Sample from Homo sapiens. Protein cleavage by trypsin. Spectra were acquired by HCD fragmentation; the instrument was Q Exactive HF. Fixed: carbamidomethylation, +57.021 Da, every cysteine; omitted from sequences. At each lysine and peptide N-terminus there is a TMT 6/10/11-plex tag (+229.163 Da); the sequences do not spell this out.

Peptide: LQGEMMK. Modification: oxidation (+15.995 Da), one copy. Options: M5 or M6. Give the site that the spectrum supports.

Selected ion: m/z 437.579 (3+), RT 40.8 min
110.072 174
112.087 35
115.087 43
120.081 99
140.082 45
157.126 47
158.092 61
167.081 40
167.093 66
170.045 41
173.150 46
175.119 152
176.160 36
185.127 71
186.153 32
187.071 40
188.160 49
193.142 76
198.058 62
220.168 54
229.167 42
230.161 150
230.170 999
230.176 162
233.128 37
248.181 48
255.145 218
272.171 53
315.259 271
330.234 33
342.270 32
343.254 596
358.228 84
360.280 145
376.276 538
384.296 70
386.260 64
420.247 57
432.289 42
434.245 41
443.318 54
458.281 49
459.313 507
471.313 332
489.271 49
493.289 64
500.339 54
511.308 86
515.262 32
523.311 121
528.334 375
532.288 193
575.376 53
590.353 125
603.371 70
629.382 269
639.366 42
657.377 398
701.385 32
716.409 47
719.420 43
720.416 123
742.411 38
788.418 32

y_2 at 523.311 and b_5 at 788.418: consistent with M6, not with M5. The site is M6, and the peptide is written LQGEMM(ox)K.

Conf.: near certain, 99%
Identified fragments: intact tag = 230.17; a_1 = 315.26; b_1 = 343.25; y_1 = 376.28; a_2 = 443.32; y_2-CH4SO = 459.31; b_2 = 471.31; a_3 = 500.34; b_3-NH3 = 511.31; y_2 = 523.31; b_3 = 528.33; y_3-CH4SO = 590.35; a_4 = 629.38; b_4-H2O = 639.37; b_4 = 657.38; b_5 = 788.42